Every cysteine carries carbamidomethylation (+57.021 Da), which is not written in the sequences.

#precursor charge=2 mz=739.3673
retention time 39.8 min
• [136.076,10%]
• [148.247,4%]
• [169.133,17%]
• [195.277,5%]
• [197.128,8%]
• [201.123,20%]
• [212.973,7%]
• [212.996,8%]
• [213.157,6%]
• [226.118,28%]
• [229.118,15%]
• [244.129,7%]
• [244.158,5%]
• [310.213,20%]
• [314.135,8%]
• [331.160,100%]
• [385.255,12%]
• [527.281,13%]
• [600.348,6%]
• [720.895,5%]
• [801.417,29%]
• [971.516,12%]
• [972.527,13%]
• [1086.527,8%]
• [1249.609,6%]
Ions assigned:
y3 385.255
y5 600.348
y7 801.417
y9 971.516
y11 1249.609
b2 229.118
a2 201.123
immonium Y 136.076
y9 M+1 972.527
Rank 1: VEYDGLSNSQPLR
Estimated confidence: 90%
Other contenders: none close
PTMs: none | Molecular formula: C63H100N18O23 | Theoretical neutral mass: 1476.7209 Da | Matched intensity: 33% | Bond coverage: 5 of 12 | Protein: Uncharacterized protein YdjY (ydjY, P76220) | Location: 37-49 | Taxon: Escherichia coli | Observed mass: 1476.720 Da | Stretches of unproven order: V1-E2, Y3-D4, G5-L6, S7-N8, S9-Q10, P11-R13

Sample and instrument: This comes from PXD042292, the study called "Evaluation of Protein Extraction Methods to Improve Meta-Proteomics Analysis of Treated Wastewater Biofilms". The proteins underwent trypsin digestion. Analysis was carried out on Q Exactive HF.